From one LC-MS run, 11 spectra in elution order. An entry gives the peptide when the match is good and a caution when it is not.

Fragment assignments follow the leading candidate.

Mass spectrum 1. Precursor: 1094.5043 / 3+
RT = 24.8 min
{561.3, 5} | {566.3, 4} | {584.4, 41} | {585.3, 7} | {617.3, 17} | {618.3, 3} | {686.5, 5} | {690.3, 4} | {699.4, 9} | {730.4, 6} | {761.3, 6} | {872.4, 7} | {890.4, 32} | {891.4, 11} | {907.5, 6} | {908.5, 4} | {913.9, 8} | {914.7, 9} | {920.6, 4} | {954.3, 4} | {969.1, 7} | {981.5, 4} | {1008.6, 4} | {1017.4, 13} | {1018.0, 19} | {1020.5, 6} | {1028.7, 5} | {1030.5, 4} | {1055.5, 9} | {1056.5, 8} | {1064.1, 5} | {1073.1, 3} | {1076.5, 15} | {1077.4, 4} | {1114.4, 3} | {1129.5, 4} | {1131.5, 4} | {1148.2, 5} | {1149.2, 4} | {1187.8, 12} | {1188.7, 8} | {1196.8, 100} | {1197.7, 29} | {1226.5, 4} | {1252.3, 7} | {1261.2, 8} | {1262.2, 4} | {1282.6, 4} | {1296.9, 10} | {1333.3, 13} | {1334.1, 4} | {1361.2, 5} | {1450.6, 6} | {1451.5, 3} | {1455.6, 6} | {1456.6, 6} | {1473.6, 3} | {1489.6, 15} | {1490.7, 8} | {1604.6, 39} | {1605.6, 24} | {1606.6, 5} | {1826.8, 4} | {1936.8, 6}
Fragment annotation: 617.3: y(5)+, 730.4: y(6)+ +L, 954.3: y(8)+ +SH, 1055.5: y(9)+ +T, 1826.8: y(16)+, 913.9: y(16)++, 1028.7: y(18)++ +TQ, 1064.1: y(19)++ +A, 1148.2: y(21)++ +PA, 1196.8: y(22)++ +P, 1261.2: y(23)++ +E, 1296.9: y(24)++ +A, 1361.2: y(25)++ +E, 561.3: b(5)+, 690.3: b(6)+ +E, 761.3: b(7)+ +A, 890.4: b(8)+ +E, 1226.5: b(12)+, 1455.6: b(14)+ +TQ, 1333.3: b(25)++, 1489.6: b(28)++ +PES, 1187.8: y(22)-H2O++, 872.4: b(8)-H2O+, 618.3: y(5)+ isotope, 1456.6: b(14)+ isotope
Likeliest peptide: KCEAEEAEPPAATQPQTSETQTSHLPESER - 90%
Observed mass: 3280.491 Da

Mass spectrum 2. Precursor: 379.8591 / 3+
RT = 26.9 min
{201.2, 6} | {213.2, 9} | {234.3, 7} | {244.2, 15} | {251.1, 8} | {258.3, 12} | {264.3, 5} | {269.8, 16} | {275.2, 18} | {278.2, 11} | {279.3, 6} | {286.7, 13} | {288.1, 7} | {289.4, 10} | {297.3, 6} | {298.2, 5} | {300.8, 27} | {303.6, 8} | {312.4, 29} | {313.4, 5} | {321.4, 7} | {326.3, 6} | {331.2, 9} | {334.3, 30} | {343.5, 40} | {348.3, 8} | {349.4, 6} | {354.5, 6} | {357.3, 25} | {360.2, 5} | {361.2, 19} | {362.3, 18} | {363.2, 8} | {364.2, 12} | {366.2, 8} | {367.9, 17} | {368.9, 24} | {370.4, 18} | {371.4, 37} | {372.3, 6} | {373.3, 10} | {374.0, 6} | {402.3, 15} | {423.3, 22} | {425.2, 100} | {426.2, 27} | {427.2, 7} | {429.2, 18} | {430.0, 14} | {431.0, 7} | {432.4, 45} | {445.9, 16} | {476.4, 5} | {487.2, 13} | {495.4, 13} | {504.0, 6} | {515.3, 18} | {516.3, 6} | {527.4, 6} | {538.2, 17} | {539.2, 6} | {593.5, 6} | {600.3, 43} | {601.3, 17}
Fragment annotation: 278.2: y(2)+ +CR, 425.2: y(3)+ +F, 538.2: y(4)+ +I, 269.8: y(4)++, 326.3: y(5)++ +L, 432.4: y(7)++ +PD, 275.2: b(2)+ +HH, 487.2: b(4)+ +PD, 244.2: b(4)++, 600.3: b(5)+ +L, 300.8: b(5)++, 357.3: b(6)++ +I, 426.2: y(3)+ isotope, 539.2: y(4)+ isotope, 601.3: b(5)+ isotope
Likeliest peptide: HHPDLIFCR - 90%
Observed mass: 1136.555 Da

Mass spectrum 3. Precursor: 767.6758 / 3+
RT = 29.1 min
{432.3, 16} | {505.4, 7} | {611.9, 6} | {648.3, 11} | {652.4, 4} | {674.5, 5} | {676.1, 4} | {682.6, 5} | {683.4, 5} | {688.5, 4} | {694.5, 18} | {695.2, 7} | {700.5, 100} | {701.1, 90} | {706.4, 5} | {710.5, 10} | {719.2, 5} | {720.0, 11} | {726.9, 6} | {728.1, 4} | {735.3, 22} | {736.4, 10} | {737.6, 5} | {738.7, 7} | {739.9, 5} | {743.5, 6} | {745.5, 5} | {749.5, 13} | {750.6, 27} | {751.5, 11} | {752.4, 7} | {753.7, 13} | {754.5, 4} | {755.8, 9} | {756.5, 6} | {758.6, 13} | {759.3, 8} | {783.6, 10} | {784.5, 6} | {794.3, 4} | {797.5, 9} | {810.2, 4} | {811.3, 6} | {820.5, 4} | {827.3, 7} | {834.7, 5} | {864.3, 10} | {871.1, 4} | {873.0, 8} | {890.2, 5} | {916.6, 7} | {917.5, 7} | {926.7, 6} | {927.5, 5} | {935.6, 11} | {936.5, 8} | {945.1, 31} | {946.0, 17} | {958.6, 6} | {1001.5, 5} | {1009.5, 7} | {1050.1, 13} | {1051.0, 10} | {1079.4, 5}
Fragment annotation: 432.3: y(4)+, 648.3: y(6)+ +SE, 735.3: y(7)+ +S, 864.3: y(8)+ +E, 1079.4: y(10)+ +SQ, 701.1: y(13)++ +HAL, 758.6: y(14)++ +D, 873.0: y(16)++ +TQ, 945.1: y(18)++ +GS, 1001.5: y(19)++ +L, 1050.1: y(20)++ +P, 935.6: b(18)++, 749.5: y(14)-H2O++, 710.5: b(14)-H2O++, 736.4: y(7)+ isotope
Likeliest peptide: SDPLGSTQDHALSQESSEPGCR - 90%
Observed mass: 2300.006 Da

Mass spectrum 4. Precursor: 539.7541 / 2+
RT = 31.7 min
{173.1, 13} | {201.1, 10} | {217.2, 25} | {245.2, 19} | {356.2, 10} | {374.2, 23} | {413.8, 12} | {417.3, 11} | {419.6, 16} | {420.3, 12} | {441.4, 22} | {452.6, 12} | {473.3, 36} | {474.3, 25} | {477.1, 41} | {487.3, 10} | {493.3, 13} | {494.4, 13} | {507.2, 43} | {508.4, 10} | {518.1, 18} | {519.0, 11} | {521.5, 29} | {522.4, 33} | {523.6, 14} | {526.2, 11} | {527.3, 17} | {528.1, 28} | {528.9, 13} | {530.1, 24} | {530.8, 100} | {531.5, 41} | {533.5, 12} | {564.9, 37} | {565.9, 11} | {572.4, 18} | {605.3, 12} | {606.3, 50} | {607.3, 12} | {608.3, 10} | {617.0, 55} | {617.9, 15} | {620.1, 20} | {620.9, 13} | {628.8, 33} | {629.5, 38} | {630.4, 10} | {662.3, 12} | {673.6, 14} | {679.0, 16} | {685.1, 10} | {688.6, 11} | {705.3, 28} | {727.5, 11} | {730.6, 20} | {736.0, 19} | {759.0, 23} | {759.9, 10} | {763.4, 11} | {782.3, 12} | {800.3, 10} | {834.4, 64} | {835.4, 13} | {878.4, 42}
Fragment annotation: 507.2: y(4)+, 606.3: y(5)+ +V, 705.3: y(6)+ +V, 834.4: y(7)+ +E, 245.2: b(2)+ +MI, 374.2: b(3)+ +E, 473.3: b(4)+ +V, 572.4: b(5)+ +V, 356.2: b(3)-H2O+, 217.2: a(2)+, 530.8: precursor-H2O++, 508.4: y(4)+ isotope, 607.3: y(5)+ isotope, 835.4: y(7)+ isotope
Likeliest peptide: MIEVVCNDR - 90%
Observed mass: 1077.494 Da

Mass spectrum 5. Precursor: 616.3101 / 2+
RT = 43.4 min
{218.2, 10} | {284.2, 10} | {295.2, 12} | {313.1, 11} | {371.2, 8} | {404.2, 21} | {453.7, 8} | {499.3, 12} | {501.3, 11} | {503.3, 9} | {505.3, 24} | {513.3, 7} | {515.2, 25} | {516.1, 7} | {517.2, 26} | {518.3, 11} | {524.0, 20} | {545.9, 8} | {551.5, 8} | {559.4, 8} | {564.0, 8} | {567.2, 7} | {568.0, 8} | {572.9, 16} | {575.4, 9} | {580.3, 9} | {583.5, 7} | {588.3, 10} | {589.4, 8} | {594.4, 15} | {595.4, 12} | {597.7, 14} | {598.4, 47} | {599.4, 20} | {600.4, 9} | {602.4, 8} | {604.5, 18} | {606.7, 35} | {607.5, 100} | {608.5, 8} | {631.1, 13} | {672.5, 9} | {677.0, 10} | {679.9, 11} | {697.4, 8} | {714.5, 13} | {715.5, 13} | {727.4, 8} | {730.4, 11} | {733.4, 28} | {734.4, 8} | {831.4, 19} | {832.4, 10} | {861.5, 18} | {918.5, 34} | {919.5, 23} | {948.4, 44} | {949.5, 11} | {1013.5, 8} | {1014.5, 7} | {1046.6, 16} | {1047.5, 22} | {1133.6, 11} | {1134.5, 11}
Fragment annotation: 505.3: y(4)+, 733.4: y(6)+ +LD, 861.5: y(7)+ +Q, 948.4: y(8)+ +S, 1047.5: y(9)+ +V, 572.9: y(10)++ +P, 284.2: b(3)+ +SPV, 371.2: b(4)+ +S, 499.3: b(5)+ +Q, 727.4: b(7)+ +LD, 564.0: y(10)-H2O++, 594.4: b(6)-H2O+, 607.5: precursor-H2O++, 734.4: y(6)+ isotope, 949.5: y(8)+ isotope
Likeliest peptide: SPVSQLDCLNR - 90%
Observed mass: 1230.606 Da

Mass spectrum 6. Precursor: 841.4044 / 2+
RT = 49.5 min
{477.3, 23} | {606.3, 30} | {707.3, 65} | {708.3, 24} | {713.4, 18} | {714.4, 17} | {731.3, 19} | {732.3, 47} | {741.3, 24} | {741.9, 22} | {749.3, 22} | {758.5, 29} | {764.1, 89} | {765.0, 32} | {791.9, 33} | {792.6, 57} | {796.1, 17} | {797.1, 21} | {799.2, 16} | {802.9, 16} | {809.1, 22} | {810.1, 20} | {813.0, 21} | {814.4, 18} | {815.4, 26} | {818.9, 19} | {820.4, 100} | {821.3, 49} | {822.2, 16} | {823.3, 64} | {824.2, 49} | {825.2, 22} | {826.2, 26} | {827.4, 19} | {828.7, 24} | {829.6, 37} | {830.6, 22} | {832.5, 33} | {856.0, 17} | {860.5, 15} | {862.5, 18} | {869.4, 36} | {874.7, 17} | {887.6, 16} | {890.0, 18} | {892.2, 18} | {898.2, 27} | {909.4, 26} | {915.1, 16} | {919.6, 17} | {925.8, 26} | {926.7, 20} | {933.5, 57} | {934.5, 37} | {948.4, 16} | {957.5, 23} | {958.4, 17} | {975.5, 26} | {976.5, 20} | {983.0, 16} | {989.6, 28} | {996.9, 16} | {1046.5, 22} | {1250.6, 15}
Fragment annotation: 477.3: y(5)+, 606.3: y(6)+ +E, 707.3: y(7)+ +T, 820.4: y(8)+ +L, 933.5: y(9)+ +I, 1046.5: y(10)+ +L, 1250.6: y(12)+ +CT, 749.3: b(7)+, 862.5: b(8)+ +I, 975.5: b(9)+ +L, 731.3: b(7)-H2O+, 732.3: b(7)-NH3+, 957.5: b(9)-H2O+, 832.5: precursor-H2O++, 708.3: y(7)+ isotope, 821.3: y(8)+ isotope, 934.5: y(9)+ isotope, 976.5: b(9)+ isotope
Likeliest peptide: NSTECTLILTEGDSAK - 90%
Observed mass: 1680.794 Da

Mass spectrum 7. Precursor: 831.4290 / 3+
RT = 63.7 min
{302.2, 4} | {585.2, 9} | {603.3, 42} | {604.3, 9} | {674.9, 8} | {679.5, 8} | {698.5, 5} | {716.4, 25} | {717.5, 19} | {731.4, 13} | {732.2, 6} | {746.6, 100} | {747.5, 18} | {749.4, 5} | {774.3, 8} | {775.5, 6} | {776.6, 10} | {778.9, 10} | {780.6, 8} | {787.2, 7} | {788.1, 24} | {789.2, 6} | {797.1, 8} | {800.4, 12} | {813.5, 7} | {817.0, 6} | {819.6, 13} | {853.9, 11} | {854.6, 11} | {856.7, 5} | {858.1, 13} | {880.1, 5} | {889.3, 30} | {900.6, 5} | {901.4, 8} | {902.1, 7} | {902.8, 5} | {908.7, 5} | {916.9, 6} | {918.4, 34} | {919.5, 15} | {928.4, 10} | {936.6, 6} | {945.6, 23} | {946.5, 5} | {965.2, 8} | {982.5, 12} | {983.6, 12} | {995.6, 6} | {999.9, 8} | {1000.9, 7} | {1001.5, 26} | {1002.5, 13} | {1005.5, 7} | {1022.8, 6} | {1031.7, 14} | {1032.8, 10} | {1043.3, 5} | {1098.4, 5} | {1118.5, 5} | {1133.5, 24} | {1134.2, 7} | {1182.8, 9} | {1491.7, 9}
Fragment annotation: 603.3: y(5)+, 302.2: y(5)++, 716.4: y(6)+ +L, 918.4: y(8)+ +SD, 1491.7: y(13)+, 746.6: y(13)++, 797.1: y(14)++ +T, 853.9: y(15)++ +L, 982.5: y(17)++ +EE, 1133.5: y(20)++ +SDV, 1182.8: y(21)++ +V, 1001.5: b(9)+, 731.4: b(13)++, 889.3: b(16)++ +LSD, 945.6: b(17)++ +L, 813.5: y(7)-H2O+, 901.4: y(8)-NH3+, 778.9: b(14)-H2O++, 880.1: b(16)-H2O++, 936.6: b(17)-H2O++, 585.2: y(5)-H2O+ or y(10)++, 788.1: b(14)++ or y(14)-H2O++, 604.3: y(5)+ isotope, 919.5: y(8)+ isotope, 1002.5: b(9)+ isotope
Likeliest peptide: KVSDVEELTPPEHLSDLPPFSR - 99%
Calculated monoisotopic mass: 2491.2595 Da
Observed mass: 2491.265 Da
Order not fixed by the main ion series: S3-V5, P10-H13, S15-D16, P18-R22

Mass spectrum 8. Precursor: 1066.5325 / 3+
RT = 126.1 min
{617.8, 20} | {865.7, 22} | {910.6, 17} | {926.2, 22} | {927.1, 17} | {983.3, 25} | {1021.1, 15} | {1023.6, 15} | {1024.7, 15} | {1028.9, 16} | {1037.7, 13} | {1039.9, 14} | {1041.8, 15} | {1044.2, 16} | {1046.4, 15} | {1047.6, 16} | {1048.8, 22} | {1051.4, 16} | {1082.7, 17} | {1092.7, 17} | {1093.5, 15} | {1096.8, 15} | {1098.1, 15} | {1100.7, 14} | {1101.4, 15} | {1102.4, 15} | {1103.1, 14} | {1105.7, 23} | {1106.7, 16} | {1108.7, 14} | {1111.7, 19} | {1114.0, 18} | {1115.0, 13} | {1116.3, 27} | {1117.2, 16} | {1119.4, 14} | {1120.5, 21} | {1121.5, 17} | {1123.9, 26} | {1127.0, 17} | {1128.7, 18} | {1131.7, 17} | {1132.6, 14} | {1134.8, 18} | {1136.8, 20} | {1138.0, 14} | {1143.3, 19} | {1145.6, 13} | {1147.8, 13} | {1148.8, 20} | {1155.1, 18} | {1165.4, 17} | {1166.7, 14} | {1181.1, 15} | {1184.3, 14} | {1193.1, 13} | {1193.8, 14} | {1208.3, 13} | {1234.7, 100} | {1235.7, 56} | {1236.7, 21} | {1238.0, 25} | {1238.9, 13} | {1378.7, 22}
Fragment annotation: 1024.7: y(10)+, 1234.7: y(12)+ +PL, 910.6: y(17)++, 1378.7: b(13)+, 926.2: b(17)++, 1235.7: y(12)+ isotope
Likeliest peptide: FGGQLLSFDIGDQPVFEIPLSNVSQCTTGK - 60%
Observed mass: 3196.576 Da

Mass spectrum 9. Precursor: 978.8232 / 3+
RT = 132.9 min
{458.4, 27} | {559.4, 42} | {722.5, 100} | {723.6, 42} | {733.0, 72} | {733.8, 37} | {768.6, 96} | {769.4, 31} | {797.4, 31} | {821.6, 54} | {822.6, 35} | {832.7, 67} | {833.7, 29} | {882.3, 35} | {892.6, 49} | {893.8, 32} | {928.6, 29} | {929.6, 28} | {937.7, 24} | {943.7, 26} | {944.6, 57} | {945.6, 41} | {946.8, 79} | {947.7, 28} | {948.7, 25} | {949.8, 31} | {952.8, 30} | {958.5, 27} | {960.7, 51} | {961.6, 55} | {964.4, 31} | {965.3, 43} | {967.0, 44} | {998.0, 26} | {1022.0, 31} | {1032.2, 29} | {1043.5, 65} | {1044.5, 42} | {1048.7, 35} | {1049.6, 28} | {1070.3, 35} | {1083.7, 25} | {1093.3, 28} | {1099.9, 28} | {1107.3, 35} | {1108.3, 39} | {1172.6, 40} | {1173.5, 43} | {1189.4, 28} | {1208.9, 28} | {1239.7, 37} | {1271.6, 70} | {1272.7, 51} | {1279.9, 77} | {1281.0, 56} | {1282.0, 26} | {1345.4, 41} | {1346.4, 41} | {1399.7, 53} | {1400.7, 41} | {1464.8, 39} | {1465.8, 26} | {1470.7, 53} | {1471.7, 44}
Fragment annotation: 458.4: y(4)+, 559.4: y(5)+ +T, 722.5: y(6)+ +Y, 821.6: y(7)+ +V, 892.6: y(8)+ +A, 1464.8: y(14)+, 733.0: y(14)++, 768.6: y(15)++ +A, 832.7: y(16)++ +Q, 882.3: y(17)++ +V, 946.8: y(18)++ +E, 797.4: b(6)+, 944.6: b(7)+ +F, 1043.5: b(8)+ +V, 1172.6: b(9)+ +E, 1271.6: b(10)+ +V, 1399.7: b(11)+ +Q, 1470.7: b(12)+ +A, 1022.0: b(18)++, 1107.3: b(20)++ +AV, 1345.4: b(24)++, 937.7: y(18)-H2O++, 1048.7: b(19)-H2O++, 723.6: y(6)+ isotope, 822.6: y(7)+ isotope, 893.8: y(8)+ isotope, 945.6: b(7)+ isotope, 1044.5: b(8)+ isotope, 1272.7: b(10)+ isotope, 1400.7: b(11)+ isotope, 1465.8: y(14)+ isotope, 1471.7: b(12)+ isotope
Likeliest peptide: LMEPYYFVEVQAPADCVSAVYTVLAR - 90%
Observed mass: 2933.448 Da

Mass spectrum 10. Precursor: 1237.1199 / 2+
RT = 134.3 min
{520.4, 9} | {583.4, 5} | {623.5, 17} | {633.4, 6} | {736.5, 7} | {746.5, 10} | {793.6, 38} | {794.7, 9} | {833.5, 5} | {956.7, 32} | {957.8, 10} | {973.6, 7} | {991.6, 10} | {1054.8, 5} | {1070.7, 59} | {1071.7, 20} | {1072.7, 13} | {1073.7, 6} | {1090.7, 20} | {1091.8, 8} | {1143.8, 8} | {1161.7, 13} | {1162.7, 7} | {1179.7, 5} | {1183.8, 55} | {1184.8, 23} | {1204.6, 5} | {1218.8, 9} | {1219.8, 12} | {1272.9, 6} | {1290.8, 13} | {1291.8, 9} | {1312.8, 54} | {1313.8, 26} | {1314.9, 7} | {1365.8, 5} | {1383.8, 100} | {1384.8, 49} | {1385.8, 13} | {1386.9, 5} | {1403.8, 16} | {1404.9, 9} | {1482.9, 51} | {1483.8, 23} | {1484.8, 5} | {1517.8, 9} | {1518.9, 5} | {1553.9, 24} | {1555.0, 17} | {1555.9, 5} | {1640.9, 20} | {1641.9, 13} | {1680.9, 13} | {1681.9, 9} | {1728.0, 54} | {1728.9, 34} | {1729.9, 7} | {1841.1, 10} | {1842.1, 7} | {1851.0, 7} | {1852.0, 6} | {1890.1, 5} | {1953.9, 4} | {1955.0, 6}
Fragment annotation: 623.5: y(5)+, 736.5: y(6)+ +L, 793.6: y(7)+ +G, 956.7: y(8)+ +Y, 1070.7: y(9)+ +N, 1183.8: y(10)+ +L, 1312.8: y(11)+ +E, 1383.8: y(12)+ +A, 1482.9: y(13)+ +V, 1553.9: y(14)+ +A, 1640.9: y(15)+ +S, 1728.0: y(16)+ +S, 1841.1: y(17)+ +I, 633.4: b(5)+, 746.5: b(6)+ +I, 833.5: b(7)+ +S, 991.6: b(9)+ +SA, 1090.7: b(10)+ +V, 1161.7: b(11)+ +A, 1290.8: b(12)+ +E, 1403.8: b(13)+ +L, 1517.8: b(14)+ +N, 1680.9: b(15)+ +Y, 1851.0: b(17)+ +GL, 1365.8: y(12)-H2O+, 973.6: b(9)-H2O+, 1143.8: b(11)-H2O+, 1272.9: b(12)-H2O+, 520.4: y(4)+ or b(4)+, 794.7: y(7)+ isotope, 957.8: y(8)+ isotope, 1071.7: y(9)+ isotope, 1091.8: b(10)+ isotope, 1162.7: b(11)+ isotope, 1184.8: y(10)+ isotope, 1291.8: b(12)+ isotope, 1313.8: y(11)+ isotope, 1384.8: y(12)+ isotope, 1404.9: b(13)+ isotope, 1483.8: y(13)+ isotope, 1518.9: b(14)+ isotope, 1555.0: y(14)+ isotope, 1641.9: y(15)+ isotope, 1681.9: b(15)+ isotope, 1728.9: y(16)+ isotope, 1842.1: y(17)+ isotope, 1852.0: b(17)+ isotope
Likeliest peptide: FQEDLISSAVAELNYGLCLMTR - 90%
Observed mass: 2472.225 Da

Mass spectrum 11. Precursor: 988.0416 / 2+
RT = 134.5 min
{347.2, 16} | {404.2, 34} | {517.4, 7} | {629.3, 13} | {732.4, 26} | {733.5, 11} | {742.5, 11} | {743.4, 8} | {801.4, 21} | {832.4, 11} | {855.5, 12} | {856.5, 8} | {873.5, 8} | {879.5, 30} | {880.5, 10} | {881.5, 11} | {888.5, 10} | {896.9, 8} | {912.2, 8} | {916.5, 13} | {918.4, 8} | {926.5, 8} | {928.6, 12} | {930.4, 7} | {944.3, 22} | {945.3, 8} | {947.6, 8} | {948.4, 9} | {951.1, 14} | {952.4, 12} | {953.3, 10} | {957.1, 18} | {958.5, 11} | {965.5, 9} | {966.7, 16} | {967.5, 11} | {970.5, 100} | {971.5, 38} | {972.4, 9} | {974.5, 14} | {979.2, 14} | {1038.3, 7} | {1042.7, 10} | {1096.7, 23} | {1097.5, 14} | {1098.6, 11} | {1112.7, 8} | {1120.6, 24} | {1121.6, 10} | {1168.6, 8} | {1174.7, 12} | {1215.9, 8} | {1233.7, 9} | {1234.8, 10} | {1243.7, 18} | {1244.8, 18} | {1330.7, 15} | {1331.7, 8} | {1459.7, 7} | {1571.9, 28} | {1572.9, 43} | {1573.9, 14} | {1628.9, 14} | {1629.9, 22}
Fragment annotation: 347.2: y(3)+ +PCK, 404.2: y(4)+ +G, 517.4: y(5)+ +I, 732.4: y(7)+ +SQ, 879.5: y(8)+ +F, 1120.6: y(10)+ +QL, 1233.7: y(11)+ +L, 1459.7: y(13)+ +LI, 930.4: y(17)++, 629.3: b(6)+, 742.5: b(7)+ +I, 855.5: b(8)+ +L, 1096.7: b(10)+ +QL, 1243.7: b(11)+ +F, 1330.7: b(12)+ +S, 1571.9: b(14)+ +QI, 1628.9: b(15)+ +G, 974.5: y(9)-H2O+, 965.5: b(9)-H2O+, 979.2: precursor-H2O++, 733.5: y(7)+ isotope, 856.5: b(8)+ isotope, 880.5: y(8)+ isotope, 1097.5: b(10)+ isotope, 1121.6: y(10)+ isotope, 1331.7: b(12)+ isotope
Likeliest peptide: DVTEALILQLFSQIGPCK - 90%
Observed mass: 1974.069 Da

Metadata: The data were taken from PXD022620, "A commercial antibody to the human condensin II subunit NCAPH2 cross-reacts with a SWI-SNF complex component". The specimen is from Homo sapiens. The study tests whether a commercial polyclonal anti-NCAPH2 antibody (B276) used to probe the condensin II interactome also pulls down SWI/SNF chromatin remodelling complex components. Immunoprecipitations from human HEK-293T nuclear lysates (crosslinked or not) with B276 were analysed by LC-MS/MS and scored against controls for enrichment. Sample details: extract: on-bead tryptic digest of immunoprecipitate; method: Orbitrap Fusion Lumos, 50 cm C18 column. Proteolysis was carried out with trypsin. Fragmentation was done with CID. Fragment masses are of low resolution, good to about 0.5 m/z.